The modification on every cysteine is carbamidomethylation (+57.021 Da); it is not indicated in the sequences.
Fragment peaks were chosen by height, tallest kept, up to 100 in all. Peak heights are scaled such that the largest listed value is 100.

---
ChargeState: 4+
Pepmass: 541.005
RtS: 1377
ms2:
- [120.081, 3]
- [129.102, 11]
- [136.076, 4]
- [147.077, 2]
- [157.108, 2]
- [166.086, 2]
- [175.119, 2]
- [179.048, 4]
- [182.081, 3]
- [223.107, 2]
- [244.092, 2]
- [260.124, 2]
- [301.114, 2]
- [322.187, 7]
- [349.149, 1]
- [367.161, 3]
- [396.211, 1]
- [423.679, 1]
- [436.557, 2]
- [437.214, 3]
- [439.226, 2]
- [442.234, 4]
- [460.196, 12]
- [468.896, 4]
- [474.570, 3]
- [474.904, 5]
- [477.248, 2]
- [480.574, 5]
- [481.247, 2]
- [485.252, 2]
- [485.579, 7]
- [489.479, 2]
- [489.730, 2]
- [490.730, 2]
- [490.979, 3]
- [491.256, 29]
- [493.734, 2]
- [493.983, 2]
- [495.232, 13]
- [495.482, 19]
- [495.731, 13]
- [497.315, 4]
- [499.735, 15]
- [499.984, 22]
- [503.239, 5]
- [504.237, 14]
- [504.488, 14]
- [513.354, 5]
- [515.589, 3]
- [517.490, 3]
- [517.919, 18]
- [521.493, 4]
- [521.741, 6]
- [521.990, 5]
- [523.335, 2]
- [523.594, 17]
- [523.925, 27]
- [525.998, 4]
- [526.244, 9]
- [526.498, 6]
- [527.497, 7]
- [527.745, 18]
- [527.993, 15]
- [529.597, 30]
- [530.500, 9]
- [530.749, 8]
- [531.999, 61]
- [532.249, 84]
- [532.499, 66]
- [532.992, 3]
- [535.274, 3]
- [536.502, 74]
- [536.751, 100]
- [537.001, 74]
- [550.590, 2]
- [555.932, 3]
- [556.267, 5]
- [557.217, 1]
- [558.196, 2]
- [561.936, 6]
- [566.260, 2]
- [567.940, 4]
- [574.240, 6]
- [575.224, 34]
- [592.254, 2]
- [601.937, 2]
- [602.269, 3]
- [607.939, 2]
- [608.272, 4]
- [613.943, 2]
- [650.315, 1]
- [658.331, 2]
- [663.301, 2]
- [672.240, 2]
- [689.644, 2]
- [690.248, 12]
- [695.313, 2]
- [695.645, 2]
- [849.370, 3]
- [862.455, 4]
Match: RGMDDDRGPRRGPEEDRF - 99%
PTMs: none
Calculated monoisotopic mass: 2159.9879 Da
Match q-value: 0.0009
Observed mass: 2159.991 Da
Specificity: one end was not made by the enzyme
Order taken from the database: R1-D4, G8-R10, G12-E14
Matched peaks: 166.09 y1, 322.19 y2, 437.21 y3, 566.26 y4, 849.37 y7, 503.24 y8++, 658.33 y11++, 439.23 y11+++, 491.26 y12+++, 529.60 y13+++, 567.94 y14+++, 460.20 b4, 575.22 b5, 690.25 b6, 423.68 b7++, 613.94 b16+++, 557.22 b5-H2O, 558.20 b5-NH3, 672.24 b6-H2O, 536.50 precursor-H2O++++, 536.75 precursor-NH3++++, 120.08 Imm-F, 537.00 precursor-NH3++++ iso1

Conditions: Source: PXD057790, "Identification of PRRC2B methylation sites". The sample is from Homo sapiens. Sample details: strain: HEK 293T; extract: chymotrypsin digest. Digested with chymotrypsin. Spectra were recorded on Q Exactive using HCD fragmentation.